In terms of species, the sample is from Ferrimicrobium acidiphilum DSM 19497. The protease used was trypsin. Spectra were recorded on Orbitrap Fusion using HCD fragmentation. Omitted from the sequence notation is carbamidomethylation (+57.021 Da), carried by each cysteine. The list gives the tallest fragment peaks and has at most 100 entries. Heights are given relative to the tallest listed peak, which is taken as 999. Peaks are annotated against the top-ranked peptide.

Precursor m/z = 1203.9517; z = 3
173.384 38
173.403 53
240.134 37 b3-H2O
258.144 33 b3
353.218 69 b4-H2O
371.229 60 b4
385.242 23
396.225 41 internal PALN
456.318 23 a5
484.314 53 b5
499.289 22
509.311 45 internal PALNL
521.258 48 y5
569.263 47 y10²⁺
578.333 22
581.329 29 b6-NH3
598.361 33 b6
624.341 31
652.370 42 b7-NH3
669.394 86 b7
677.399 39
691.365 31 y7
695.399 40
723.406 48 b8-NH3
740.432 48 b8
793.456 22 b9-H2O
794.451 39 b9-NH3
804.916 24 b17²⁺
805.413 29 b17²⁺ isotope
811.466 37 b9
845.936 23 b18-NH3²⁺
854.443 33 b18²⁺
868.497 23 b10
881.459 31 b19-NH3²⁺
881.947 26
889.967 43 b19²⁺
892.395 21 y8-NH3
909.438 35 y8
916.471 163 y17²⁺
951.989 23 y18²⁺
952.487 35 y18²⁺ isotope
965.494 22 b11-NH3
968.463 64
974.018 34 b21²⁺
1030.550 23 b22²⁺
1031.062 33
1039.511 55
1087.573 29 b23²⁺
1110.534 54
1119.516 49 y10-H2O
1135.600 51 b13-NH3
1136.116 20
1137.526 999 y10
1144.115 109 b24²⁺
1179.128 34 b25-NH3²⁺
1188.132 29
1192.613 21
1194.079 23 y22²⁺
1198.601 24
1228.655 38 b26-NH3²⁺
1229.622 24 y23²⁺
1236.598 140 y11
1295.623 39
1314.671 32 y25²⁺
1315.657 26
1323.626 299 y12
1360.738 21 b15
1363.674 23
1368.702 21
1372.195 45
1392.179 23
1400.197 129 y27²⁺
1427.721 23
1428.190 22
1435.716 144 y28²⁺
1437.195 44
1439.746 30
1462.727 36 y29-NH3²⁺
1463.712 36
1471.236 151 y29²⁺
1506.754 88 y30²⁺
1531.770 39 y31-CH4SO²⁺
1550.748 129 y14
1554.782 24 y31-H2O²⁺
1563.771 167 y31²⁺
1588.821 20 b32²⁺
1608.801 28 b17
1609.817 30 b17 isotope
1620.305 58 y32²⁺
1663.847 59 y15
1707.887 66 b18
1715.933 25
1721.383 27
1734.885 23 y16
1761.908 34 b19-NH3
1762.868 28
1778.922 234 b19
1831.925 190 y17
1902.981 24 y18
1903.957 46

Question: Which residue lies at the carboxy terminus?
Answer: K, that is, lysine.

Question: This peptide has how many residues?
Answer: 36 residues in total.

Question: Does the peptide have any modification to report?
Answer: Yes. On the peptide: oxidation on M17 and dioxidation on W29.

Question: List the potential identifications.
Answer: AVSLLNAAAGNGIAHTM(ox)VAPALNLSVPMW(diox)GLSGTEK 0.85

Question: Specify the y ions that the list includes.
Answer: y5, y7, y8, y10, y11, y12, y14, y15, y16, y17, y18, y22, y23, y25, y27, y28, y29, y30, y31 and y32.

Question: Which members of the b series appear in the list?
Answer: b3, b4, b5, b6, b7, b8, b9, b10, b15, b17, b18, b19, b21, b22, b23, b24 and b32.